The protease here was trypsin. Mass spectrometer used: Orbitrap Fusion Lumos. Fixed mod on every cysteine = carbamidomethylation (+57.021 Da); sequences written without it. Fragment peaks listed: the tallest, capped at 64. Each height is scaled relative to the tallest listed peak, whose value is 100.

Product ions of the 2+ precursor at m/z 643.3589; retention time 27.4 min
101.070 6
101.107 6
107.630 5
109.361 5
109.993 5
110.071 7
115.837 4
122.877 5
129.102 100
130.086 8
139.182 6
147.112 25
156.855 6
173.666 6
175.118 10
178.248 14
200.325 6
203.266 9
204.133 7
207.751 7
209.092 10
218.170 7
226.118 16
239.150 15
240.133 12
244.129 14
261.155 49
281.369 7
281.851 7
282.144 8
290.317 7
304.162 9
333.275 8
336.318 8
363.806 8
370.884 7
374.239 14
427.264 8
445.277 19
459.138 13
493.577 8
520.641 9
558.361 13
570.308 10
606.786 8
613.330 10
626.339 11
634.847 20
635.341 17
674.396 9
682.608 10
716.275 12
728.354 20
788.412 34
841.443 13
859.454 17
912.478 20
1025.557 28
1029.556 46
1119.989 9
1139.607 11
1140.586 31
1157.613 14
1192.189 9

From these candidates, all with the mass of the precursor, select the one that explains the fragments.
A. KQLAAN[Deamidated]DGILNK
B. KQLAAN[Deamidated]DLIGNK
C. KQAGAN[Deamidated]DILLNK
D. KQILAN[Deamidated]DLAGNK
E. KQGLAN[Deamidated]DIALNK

Answer: E

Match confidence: near certain
Marked peaks:
- y1, 147.112
- y2, 261.155
- y3, 374.239
- y4, 445.277
- y5, 558.361
- y7, 788.412
- y8, 859.454
- y10, 1029.556
- y11, 1157.613
- b4, 427.264
- b6, 613.330
- b7, 728.354
- b8, 841.443
- b9, 912.478
- b10, 1025.557
- b11, 1139.607
- b11^2, 570.308
- y1-18, 129.102
- y1-17, 130.086
- y2-17, 244.129
- y11-17, 1140.586
- b2-18, 239.150
- b2-17, 240.133
- a1, 101.107
- p-17^2, 634.847
- Q immonium, 101.070